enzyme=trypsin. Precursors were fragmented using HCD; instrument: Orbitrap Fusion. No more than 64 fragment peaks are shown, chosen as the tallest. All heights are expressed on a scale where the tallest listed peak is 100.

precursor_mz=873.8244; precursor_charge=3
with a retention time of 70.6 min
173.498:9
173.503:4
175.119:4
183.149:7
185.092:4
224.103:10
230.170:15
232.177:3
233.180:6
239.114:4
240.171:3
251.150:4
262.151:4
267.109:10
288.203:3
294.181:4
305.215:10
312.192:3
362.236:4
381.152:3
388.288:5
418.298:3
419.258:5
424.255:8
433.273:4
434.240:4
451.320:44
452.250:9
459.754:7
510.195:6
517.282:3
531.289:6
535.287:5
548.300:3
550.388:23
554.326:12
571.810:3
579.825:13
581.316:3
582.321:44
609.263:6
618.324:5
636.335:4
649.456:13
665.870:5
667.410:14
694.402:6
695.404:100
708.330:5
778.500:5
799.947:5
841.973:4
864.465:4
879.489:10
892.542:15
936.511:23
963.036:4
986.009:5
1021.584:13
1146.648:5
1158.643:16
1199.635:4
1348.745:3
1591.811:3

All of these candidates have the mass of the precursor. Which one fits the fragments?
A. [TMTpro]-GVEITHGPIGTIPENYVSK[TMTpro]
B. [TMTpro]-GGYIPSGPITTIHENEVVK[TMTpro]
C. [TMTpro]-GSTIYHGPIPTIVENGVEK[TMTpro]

The answer is B.

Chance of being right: 0.99
Fragment assignments: 185.092 is PS internal | 239.114 is HE-CO internal | 251.150 is IH internal | 267.109 is HE internal | 294.181 is PIT-H2O internal | 305.215 is cleaved tag | 312.192 is PIT internal | 362.236 is b1 | 381.152 is HEN internal | 419.258 is b2 | 451.320 is y1 | 452.250 is PSGPI internal | 510.195 is HENE internal | 550.388 is y2 | 554.326 is a3 | 579.825 is y7 2+ | 582.321 is b3 | 649.456 is y3 | 667.410 is a4 | 695.404 is b4 | 778.500 is y4 | 799.947 is b13 2+ | 864.465 is b14 2+ | 879.489 is b6 | 892.542 is y5 | 936.511 is b7 | 963.036 is y15 2+ | 986.009 is b16 2+ | 1021.584 is y6 | 1146.648 is b9 | 1158.643 is y7 | 1348.745 is b11